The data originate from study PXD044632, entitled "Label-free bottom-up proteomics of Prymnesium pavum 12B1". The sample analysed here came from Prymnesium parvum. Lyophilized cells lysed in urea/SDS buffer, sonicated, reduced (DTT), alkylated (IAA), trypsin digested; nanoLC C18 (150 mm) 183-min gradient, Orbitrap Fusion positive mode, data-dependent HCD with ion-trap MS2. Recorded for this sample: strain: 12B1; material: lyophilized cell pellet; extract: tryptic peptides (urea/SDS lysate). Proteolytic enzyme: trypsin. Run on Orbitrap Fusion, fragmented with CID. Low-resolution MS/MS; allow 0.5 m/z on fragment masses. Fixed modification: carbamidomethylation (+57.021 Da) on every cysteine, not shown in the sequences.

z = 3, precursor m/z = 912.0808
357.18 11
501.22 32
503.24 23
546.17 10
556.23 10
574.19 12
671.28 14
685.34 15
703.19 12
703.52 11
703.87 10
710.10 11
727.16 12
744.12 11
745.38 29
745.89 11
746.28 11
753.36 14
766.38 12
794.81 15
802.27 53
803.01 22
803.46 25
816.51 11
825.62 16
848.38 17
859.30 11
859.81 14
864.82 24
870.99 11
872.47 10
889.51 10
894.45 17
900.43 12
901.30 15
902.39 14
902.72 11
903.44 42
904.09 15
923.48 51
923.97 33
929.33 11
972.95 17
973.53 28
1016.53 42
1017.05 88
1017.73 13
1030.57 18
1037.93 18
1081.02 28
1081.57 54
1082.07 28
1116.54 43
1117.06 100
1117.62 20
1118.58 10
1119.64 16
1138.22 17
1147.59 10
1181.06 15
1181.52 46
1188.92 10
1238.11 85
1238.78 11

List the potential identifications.
MELEAESVQDAQQALQDREEQMR
Probability correct: 0.99

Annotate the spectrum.
b_4 = 503.24, b_5-18 = 556.23, b_5 = 574.19, b_6-18 = 685.34, b_6 = 703.19, y_13^2 = 802.27, y_21^3 = 825.62, y_6 = 848.38, y_14^2 = 859.30, b_8 = 889.51, y_15^2 = 923.48, y_16^2 = 972.95, y_17^2 = 1016.53, y_18^2 = 1081.02, y_19^2 = 1116.54, y_20^2 = 1181.52

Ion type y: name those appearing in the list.
y6, y13, y14, y15, y16, y17, y18, y19, y20 and y21.

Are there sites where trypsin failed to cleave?
Yes, 1; the enzyme did not cut after R18.

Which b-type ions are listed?
b4, b5, b6 and b8.